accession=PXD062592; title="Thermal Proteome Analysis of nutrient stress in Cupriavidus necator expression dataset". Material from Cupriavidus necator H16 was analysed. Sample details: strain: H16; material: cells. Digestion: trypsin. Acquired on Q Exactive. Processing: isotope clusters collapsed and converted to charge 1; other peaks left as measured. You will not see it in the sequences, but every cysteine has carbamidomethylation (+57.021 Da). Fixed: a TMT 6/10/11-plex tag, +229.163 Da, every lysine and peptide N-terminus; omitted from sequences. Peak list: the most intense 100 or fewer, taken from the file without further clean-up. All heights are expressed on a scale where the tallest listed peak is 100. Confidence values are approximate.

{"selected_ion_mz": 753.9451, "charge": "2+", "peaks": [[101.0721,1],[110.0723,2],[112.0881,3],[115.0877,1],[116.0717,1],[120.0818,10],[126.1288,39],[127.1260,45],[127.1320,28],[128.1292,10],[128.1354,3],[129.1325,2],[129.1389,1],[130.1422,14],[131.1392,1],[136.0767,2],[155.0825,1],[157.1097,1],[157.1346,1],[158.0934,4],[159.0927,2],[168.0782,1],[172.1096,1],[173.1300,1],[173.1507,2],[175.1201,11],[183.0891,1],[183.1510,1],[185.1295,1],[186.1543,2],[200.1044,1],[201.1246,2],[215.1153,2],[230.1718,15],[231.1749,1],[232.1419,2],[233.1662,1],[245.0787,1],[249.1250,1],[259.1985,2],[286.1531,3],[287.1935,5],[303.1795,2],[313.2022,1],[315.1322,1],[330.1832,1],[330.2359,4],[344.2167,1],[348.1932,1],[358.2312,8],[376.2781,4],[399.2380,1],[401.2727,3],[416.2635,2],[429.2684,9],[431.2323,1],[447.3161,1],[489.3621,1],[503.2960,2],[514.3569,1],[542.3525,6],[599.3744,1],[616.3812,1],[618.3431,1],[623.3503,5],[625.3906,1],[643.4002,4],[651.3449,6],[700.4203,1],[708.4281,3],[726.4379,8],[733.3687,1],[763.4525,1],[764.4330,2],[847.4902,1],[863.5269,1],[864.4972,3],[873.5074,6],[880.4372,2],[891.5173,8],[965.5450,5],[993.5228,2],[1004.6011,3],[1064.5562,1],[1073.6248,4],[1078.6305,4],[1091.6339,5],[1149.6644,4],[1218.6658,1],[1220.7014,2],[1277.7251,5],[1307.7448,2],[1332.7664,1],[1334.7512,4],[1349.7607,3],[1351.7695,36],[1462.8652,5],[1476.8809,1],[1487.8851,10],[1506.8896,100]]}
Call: GAALTTFISLAGR, probability 99%
Mods: only the fixed ones
Calculated mass: 1505.8769 Da
Share of listed intensity explained: 76%
Backbone bonds with an ion: 12 of 12
Protein match: Ribonuclease E (cafA2, Q0K8K8)
Protein positions: 112-124
Labelled peaks: y1 = 175.1201 | y2 = 232.1419 | y3 = 303.1795 | y4 = 416.2635 | y5 = 503.2960 | y6 = 616.3812 | y7 = 763.4525 | y8 = 864.4972 | y9 = 965.5450 | y10 = 1078.6305 | y11 = 1149.6644 | y12 = 1220.7014 | b1 = 287.1935 | b2 = 358.2312 | b3 = 429.2684 | b4 = 542.3525 | b5 = 643.4002 | b7 = 891.5173 | b8 = 1004.6011 | b9 = 1091.6339 | y1-18 = 157.1097 | y1-17 = 158.0934 | y2-17 = 215.1153 | y3-17 = 286.1531 | y4-17 = 399.2380 | b5-18 = 625.3906 | b6-18 = 726.4379 | b7-18 = 873.5074 | b9-18 = 1073.6248 | a1 = 259.1985 | a2 = 330.2359 | a3 = 401.2727 | a4 = 514.3569 | a7 = 863.5269 | parent = 1506.8896 | internal-FIS-18 = 330.1832 | internal-FIS = 348.1932 | Imm-R-17 = 112.0881 | Imm-F = 120.0818 | tag ion = 230.1718 | reporter = 126.1288 | reporter = 127.1260 | reporter = 127.1320 | reporter = 128.1292 | reporter = 128.1354 | reporter = 129.1325 | reporter = 129.1389 | reporter = 130.1422 | reporter = 131.1392 | tag ion 13C = 231.1749